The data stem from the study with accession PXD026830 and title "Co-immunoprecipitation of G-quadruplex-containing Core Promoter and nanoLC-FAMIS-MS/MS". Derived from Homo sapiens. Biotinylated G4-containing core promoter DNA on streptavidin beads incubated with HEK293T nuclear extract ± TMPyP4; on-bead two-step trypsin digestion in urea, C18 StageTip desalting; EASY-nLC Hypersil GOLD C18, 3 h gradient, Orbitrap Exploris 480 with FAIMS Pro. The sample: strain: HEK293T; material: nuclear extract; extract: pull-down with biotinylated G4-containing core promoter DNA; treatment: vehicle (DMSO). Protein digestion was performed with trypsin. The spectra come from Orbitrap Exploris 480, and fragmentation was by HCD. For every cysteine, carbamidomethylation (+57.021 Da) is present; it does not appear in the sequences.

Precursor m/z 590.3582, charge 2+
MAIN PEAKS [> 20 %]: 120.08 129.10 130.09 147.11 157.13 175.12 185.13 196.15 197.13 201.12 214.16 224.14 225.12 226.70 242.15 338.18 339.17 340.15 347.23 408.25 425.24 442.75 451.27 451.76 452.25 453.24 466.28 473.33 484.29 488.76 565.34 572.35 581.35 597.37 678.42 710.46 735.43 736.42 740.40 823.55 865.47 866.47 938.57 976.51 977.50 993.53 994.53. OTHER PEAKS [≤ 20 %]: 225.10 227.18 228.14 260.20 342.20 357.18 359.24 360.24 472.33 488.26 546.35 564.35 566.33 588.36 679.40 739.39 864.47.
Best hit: QLDIIIHSLK (prob. 99%)
Modifications: none | Elemental formula: C54H94N14O15 | Mass error: -0.4 ppm | Explained intensity: 56% | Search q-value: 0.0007 | Organism: Homo sapiens | Peptide ends: one end was not made by the enzyme | Order not shown by the fragments: Q1-L2
Annotation: y1-H2O = 129.10 | y1-NH3 = 130.09 | y1 = 147.11 | int. SL = 201.12 | a2 = 214.16 | b2-H2O = 224.14 | int. HS = 225.10 | b2-NH3 = 225.12 | int. II = 227.18 | b2 = 242.15 | y2 = 260.20 | int. IHS = 338.18 | b3-H2O = 339.17 | b3-NH3 = 340.15 | int. LDI = 342.20 | y3 = 347.23 | b3 = 357.18 | b7-H2O^2 = 408.25 | int. IIHS = 451.27 | b8-H2O^2 = 451.76 | b4-H2O = 452.25 | b4-NH3 = 453.24 | y4-H2O = 466.28 | y4 = 484.29 | b5-H2O = 565.34 | p-H2O^2 = 581.35 | y5 = 597.37 | b6-H2O = 678.42 | b6-NH3 = 679.40 | y6 = 710.46 | y7 = 823.55 | y8 = 938.57